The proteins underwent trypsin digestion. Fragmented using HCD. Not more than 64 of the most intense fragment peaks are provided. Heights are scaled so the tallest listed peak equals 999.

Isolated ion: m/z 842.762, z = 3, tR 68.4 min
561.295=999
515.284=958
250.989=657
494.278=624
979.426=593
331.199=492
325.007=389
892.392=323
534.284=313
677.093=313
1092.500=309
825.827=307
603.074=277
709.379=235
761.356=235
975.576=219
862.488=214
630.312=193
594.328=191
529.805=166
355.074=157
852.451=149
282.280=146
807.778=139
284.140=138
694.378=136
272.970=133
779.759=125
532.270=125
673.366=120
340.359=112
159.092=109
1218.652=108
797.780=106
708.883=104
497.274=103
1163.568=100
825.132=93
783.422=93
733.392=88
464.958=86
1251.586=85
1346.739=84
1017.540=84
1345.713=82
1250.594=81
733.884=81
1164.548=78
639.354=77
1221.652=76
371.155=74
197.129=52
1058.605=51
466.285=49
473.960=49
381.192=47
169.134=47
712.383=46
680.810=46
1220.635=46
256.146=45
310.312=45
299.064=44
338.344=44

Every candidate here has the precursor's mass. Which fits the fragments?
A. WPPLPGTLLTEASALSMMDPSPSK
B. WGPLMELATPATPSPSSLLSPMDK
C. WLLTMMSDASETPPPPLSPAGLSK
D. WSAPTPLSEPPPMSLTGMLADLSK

A: WPPLPGTLLTEASALSMMDPSPSK. Matched b and y ions by option: 13 for A, 0 for B, 0 for C and 1 for D.

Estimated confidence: confident, 99%
Matched peaks:
159.092,imm W
256.146,a2
284.140,b2
331.199,y3
381.192,b3
466.285,a4
494.278,b4
497.274,y5-H2O
515.284,y5
630.312,y6
761.356,y7
862.488,b8
892.392,y8
975.576,b9
979.426,y9
1058.605,b10-H2O
1092.500,y10
1250.594,y12
1345.713,b13-H2O